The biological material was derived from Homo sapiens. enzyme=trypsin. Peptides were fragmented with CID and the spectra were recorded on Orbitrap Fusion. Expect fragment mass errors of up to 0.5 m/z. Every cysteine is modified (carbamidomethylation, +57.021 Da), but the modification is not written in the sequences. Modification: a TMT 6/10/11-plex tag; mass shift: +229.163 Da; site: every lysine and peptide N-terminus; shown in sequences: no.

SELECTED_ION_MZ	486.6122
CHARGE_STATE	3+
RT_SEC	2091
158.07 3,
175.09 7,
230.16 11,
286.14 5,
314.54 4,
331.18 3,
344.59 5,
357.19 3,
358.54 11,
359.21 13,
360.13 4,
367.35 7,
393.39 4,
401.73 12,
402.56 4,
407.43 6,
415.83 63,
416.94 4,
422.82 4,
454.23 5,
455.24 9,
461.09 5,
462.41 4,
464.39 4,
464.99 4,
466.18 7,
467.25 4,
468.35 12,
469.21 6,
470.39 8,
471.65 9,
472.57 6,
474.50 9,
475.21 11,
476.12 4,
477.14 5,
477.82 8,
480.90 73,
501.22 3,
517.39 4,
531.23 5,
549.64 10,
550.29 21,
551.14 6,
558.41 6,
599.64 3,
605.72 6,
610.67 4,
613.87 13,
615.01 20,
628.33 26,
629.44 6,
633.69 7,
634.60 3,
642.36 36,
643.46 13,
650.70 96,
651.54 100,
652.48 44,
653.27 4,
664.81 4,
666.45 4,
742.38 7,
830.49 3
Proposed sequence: EKNPGNQGR (almost certain)
PTMs: only the fixed ones
Formula: C55[13C]8H106N18[15N]2O19
Monoisotopic mass: 1456.8152 Da
Intensity explained: 35%
Cleavages seen: 6 of 8
Species: Homo sapiens
Precursor neutral mass: 1456.815 Da
Residues whose order the peaks leave open: G5-Q7
Fragment matches: 175.09 y1, 331.18 a1, 359.21 b1, 415.83 b3²⁺, 455.24 b4-H2O²⁺, 464.39 b4²⁺, 480.90 p-H2O³⁺, 531.23 y5, 550.29 y8²⁺ or b6²⁺, 613.87 b7²⁺, 628.33 y6, 629.44 y6 M+1, 642.36 b8²⁺, 742.38 y7, 830.49 b3